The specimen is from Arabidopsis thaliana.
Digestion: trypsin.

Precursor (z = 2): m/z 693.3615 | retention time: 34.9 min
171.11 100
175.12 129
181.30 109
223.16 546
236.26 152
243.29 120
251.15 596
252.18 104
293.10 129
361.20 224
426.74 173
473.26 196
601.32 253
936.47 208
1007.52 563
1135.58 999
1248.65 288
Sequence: HLQASTFPSIER, very high, 99%
Modifications: none
Error: -1.1 ppm
Matched intensity: 78%
Cleavages seen: 6 of 11
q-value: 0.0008
Fragment assignments:
mz,ion
175.12,y1
223.16,a2
251.15,b2
361.20,b3-H2O
601.32,y5
936.47,y8
1007.52,y9
1135.58,y10
1248.65,y11